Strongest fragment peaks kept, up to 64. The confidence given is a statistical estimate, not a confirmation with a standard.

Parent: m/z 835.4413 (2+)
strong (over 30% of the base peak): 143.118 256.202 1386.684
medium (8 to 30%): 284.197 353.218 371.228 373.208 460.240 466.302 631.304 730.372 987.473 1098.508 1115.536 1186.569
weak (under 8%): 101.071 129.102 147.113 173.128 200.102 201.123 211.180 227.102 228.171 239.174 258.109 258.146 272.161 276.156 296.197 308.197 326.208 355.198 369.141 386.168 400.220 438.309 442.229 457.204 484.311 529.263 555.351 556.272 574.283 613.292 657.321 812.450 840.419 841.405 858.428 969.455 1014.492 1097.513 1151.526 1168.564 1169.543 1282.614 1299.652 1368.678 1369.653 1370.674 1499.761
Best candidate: [+57.0215]-ILSLAQEQVGNSPEK (70%)
What each peak is: [(101.07, "Q immonium"), (129.10, "y1-H2O"), (143.12, "a1"), (147.11, "y1"), (173.13, "internal LS-CO"), (200.10, "internal AQ"), (201.12, "internal LS"), (227.10, "internal PE"), (256.20, "a2"), (258.11, "internal QE"), (258.15, "y2-H2O"), (272.16, "internal SLA"), (276.16, "y2"), (284.20, "b2"), (353.22, "b3-H2O"), (355.20, "y3-H2O"), (371.23, "b3"), (373.21, "y3"), (386.17, "internal QEQ"), (400.22, "internal SLAQ"), (442.23, "y4-H2O"), (457.20, "internal AQEQ"), (460.24, "y4"), (466.30, "b4-H2O"), (484.31, "b4"), (555.35, "b5"), (556.27, "y5-H2O"), (574.28, "y5"), (613.29, "y6-H2O"), (631.30, "y6"), (730.37, "y7"), (812.45, "b7"), (840.42, "y8-H2O"), (841.41, "y8-NH3"), (858.43, "y8"), (969.46, "y9-H2O"), (987.47, "y9"), (1097.51, "y10-H2O"), (1098.51, "y10-NH3"), (1115.54, "y10"), (1168.56, "y11-H2O"), (1169.54, "y11-NH3"), (1186.57, "y11"), (1282.61, "y12-NH3"), (1299.65, "y12"), (1368.68, "y13-H2O"), (1369.65, "y13-NH3"), (1386.68, "y13"), (1499.76, "y14")]

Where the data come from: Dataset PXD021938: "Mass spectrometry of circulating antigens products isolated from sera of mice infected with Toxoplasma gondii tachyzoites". Serum collected 60 h post-infection was depleted of antibodies with Protein G agarose, immunoprecipitated with anti-ESA mouse serum on Protein G beads, separated by 10% SDS-PAGE, and analysed by LC-MS/MS on a Q Exactive HF. Sample details: organism: Mus musculus infected with Toxoplasma gondii; material: serum; treatment: infection with T. gondii RH tachyzoites; time: 60 h post-infection; extract: immunoprecipitation with anti-ESA mouse serum, SDS-PAGE. For digestion, trypsin was used. Spectra were acquired on Q Exactive HF.